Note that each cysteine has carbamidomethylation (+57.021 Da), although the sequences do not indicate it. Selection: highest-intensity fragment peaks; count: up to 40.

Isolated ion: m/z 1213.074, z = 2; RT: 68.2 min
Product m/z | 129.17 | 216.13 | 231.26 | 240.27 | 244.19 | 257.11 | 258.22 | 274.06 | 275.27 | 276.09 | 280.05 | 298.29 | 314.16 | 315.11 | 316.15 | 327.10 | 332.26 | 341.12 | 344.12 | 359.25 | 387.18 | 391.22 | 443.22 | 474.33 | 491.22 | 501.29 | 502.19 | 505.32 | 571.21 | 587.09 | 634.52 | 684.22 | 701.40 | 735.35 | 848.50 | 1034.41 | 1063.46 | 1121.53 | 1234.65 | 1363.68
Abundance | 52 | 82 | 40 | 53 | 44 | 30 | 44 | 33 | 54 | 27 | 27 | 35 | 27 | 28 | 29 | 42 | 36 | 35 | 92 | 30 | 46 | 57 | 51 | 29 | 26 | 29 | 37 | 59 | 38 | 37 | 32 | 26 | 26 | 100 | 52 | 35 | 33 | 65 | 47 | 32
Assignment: SQQFDQAADAELSWITETEKK (99%)
Mods: none; Molecular formula: C105H161N27O39; Intensity explained: 51%; From protein: Dystonin (DST, Q03001); Precursor neutral mass: 2424.133 Da
Explained peaks: 275.27 -> y2, 505.32 -> y4, 634.52 -> y5, 735.35 -> y6, 848.50 -> y7, 1034.41 -> y8, 1121.53 -> y9, 1234.65 -> y10, 1363.68 -> y11, 216.13 -> b2, 344.12 -> b3, 491.22 -> b4, 129.17 -> y1-H2O, 257.11 -> y2-H2O, 327.10 -> b3-NH3, 474.33 -> b4-NH3, 316.15 -> a3

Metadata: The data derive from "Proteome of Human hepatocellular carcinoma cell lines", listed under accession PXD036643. The sample material stems from Homo sapiens. Experimental condition: run type: fraction series; strain: HCCLM3; material: cultured cells; health: hepatocellular carcinoma; medium: DMEM with 10% fetal bovine serum; extract: whole-cell lysate tryptic peptides, high-pH reversed-phase fractionated; fraction: 3. The digesting enzyme was trypsin. The fragmentation method was HCD, and the measurements were made on Q Exactive HF. Fragment masses are of low resolution, good to about 0.5 m/z.